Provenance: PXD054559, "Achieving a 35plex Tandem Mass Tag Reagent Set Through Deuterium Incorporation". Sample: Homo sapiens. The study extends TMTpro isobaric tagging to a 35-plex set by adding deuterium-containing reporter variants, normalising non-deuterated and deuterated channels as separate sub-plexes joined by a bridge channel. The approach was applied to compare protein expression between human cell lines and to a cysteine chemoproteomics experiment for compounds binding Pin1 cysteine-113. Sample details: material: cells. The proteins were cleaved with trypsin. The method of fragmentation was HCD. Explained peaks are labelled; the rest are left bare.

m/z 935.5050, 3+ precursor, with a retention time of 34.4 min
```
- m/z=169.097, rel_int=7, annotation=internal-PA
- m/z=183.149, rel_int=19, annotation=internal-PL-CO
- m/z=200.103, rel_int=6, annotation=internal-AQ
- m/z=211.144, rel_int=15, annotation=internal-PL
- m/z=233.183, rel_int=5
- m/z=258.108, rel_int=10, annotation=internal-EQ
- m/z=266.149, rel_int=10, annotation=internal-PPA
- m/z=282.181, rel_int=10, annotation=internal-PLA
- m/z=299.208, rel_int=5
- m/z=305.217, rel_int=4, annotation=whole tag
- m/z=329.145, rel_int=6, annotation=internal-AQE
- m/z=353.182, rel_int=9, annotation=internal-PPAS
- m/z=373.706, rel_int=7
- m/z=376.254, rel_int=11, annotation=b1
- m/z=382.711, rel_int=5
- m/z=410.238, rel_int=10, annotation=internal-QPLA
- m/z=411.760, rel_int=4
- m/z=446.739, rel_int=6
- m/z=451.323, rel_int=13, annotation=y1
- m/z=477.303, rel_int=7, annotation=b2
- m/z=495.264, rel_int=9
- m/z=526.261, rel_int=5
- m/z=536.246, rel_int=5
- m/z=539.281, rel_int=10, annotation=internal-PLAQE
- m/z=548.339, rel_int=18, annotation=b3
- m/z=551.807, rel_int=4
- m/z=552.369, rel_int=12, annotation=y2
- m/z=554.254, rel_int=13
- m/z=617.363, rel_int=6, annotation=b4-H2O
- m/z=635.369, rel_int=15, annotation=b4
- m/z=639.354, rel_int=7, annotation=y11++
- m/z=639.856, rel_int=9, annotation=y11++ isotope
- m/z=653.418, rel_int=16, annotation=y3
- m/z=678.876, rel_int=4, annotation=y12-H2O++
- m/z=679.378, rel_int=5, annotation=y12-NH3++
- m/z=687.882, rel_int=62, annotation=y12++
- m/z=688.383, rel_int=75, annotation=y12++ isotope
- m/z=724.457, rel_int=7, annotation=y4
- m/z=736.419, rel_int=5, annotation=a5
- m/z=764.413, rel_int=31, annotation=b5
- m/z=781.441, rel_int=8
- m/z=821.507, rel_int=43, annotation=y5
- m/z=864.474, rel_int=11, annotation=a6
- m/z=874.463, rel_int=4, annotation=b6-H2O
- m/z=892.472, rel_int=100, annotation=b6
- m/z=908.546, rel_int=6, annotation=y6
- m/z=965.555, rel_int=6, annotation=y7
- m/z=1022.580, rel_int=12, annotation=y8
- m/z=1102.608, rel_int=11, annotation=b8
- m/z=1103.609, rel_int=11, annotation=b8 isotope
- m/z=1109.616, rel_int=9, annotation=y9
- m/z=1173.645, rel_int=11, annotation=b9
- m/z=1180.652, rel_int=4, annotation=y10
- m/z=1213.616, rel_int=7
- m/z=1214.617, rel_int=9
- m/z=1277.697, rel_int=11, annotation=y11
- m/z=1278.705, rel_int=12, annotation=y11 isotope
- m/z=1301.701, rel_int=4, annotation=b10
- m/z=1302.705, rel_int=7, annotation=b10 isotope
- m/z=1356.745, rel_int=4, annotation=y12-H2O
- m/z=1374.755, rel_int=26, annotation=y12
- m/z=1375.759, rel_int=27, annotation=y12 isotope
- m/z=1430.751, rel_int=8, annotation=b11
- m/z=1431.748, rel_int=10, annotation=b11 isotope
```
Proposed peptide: (tmtpro)-ATASEQPLAQEPPASGGSPATTK(tmtpro)
Estimated probability: 99%
Modifications: a TMTpro tag on the N-terminus and a TMTpro tag on K23
Calculated monoisotopic mass: 2803.4849 Da
Cleavages seen: 21 of 22
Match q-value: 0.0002
Protein match: Ladinin-1 (LAD1, O00515)
Residues: 284-306
Neutral mass: 2803.493 Da
Stretches of unproven order: P7-L8